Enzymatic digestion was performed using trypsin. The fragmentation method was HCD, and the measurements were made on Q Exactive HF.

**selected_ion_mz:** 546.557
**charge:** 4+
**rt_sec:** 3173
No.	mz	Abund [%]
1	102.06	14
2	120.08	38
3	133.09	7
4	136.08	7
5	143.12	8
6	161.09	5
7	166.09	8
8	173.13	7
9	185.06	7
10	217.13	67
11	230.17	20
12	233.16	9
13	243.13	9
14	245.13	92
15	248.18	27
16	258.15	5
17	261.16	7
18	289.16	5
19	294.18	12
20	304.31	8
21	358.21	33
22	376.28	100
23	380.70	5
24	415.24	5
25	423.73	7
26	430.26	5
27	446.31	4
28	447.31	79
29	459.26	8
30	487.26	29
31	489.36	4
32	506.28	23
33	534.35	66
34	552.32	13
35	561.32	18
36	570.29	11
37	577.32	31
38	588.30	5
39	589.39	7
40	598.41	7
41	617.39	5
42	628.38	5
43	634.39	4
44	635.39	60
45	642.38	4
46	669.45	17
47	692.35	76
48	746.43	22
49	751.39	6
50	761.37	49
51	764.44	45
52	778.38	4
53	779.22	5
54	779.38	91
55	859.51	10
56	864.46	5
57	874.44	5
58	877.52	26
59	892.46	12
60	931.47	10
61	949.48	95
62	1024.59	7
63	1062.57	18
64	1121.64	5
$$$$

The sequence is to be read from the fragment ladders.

With m/z 546.557 and charge 4+, the precursor has a neutral mass of 2182.199 Da.

Start at 19.018 (water plus a proton) and follow the y series from the C-terminus:
y1 376.28: +357.26 = K(+229.16)
y2 447.31: +71.03 = A
y3 534.35: +87.04 = S
y4 635.39: +101.04 = T
y5 764.44: +129.05 = E
y6 877.52: +113.08 = L/I
y7 1024.59: +147.07 = F
y8 1121.64: +97.05 = P
Delta mass, final y ion to intact peptide (MH+): 1061.57 = residues left unassigned

Beginning at a proton (1.007), read the b ions from the N-terminus:
b2 506.28: +505.27 = a gap that may be E + F, after taking off the terminal +229.16 (this step gives no order)
b3 577.32: +71.04 = A
b4 692.35: +115.03 = D
b5 779.38: +87.03 = S
b6 892.46: +113.08 = L/I
b7 949.48: +57.02 = G
b8 1062.57: +113.09 = L/I

Together the steps give [gap 505.27]ADSLGLPFLETSAK(tmt), with each open stretch written as its mass. Read L as L or I.

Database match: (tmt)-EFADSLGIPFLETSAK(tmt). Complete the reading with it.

(tmt)-EF weighs 505.274, for the gap of 505.27.
Total: 2182.193 Da calculated, 2182.199 Da from the precursor.

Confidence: near certain, 99%
Ions assigned: 376.28 = y1 | 447.31 = y2 | 534.35 = y3 | 635.39 = y4 | 764.44 = y5 | 877.52 = y6 | 1024.59 = y7 | 1121.64 = y8 | 561.32 = y8++ | 506.28 = b2 | 577.32 = b3 | 692.35 = b4 | 779.38 = b5 | 892.46 = b6 | 949.48 = b7 | 1062.57 = b8 | 617.39 = y4-H2O | 859.51 = y6-H2O | 430.26 = y6-H2O++ | 552.32 = y8-H2O++ | 761.37 = b5-H2O | 931.47 = b7-H2O | 217.13 = internal PF-CO | 233.16 = internal FL-CO | 243.13 = internal LE | 245.13 = internal PF | 258.15 = internal SLG | 261.16 = internal FL | 358.21 = internal IPF | 415.24 = internal GIPF | 487.26 = internal PFLE | 588.30 = internal PFLET | 102.06 = imm(E) | 120.08 = imm(F) | 230.17 = whole tag